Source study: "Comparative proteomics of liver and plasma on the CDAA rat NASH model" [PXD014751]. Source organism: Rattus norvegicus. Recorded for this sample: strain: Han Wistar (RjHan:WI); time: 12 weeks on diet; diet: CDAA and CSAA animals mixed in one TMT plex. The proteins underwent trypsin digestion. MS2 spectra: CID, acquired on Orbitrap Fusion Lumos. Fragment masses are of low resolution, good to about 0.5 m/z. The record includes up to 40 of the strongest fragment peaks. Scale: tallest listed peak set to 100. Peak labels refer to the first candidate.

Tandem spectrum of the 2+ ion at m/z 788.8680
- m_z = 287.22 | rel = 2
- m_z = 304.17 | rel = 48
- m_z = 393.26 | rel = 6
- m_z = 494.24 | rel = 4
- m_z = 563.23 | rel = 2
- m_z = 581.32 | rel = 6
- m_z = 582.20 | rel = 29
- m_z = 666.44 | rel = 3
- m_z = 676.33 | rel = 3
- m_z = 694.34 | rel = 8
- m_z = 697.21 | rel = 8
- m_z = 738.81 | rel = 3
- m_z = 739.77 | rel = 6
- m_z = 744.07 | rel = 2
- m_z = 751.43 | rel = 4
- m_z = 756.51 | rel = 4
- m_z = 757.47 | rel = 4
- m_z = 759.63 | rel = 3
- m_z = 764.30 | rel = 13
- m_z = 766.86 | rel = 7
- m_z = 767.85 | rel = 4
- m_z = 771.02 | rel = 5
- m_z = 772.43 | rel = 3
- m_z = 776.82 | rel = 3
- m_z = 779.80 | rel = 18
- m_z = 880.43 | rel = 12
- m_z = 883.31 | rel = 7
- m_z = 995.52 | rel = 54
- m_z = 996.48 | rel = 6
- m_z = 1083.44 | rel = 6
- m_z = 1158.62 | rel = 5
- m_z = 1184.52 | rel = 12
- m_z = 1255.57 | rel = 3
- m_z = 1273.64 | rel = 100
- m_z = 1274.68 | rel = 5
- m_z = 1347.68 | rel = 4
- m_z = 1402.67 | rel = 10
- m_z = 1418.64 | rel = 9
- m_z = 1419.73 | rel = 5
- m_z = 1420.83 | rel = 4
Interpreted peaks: b9 = 1273.64 | b7 = 995.52 | y2 = 304.17 | y4 = 582.20 | p-H2O^2 = 779.80 | y10 = 1184.52 | b6 = 880.43 | b10 = 1402.67 | y5 = 697.21 | b4 = 694.34 | y7 = 883.31 | b3 = 581.32 | b1 = 393.26 | y9 = 1083.44 | b8 = 1158.62 | b9 isotope = 1274.68 | b5 = 751.43 | b2 = 494.24 | b9-H2O = 1255.57 | b4-H2O = 676.33 | a4 = 666.44 | b3-H2O = 563.23 | y2-NH3 = 287.22
Peptide matches: {"(tmt)-YTSIGEDYDER": "99%"}
Modifications: a TMT 6/10/11-plex tag on the N-terminus
Chemical formula: C65[13C]4H102N15[15N]O26
Calculated mass: 1575.7256 Da
Mass error: -2.6 ppm
Explained intensity: 81%
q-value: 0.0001
Specificity: one end was not made by the enzyme